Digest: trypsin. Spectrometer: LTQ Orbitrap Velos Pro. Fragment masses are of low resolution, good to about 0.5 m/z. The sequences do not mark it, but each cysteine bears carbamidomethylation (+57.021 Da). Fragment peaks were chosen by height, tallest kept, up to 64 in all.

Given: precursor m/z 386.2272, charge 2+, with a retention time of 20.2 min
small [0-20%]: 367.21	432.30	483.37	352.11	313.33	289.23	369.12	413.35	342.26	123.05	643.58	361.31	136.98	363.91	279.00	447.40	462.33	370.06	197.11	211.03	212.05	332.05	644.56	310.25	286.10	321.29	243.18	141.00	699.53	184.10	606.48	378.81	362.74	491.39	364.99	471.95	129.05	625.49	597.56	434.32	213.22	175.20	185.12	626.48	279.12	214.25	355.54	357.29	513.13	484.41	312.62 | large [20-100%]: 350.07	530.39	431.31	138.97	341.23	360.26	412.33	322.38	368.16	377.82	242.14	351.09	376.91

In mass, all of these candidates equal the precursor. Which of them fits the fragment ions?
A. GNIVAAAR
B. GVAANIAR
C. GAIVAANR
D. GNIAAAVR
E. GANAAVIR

GAIVAANR, option C. Tally of matched b and y ions: 3 for A, 4 for B, 14 for C, 3 for D and 8 for E.

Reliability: 99%
Labelled peaks: 175.20 y1, 289.23 y2, 360.26 y3, 431.31 y4, 530.39 y5, 643.58 y6, 322.38 y6^2, 129.05 b2, 242.14 b3, 341.23 b4, 412.33 b5, 483.37 b6, 625.49 y6-18, 313.33 a4, 361.31 y3 isotope, 413.35 b5 isotope, 432.30 y4 isotope, 484.41 b6 isotope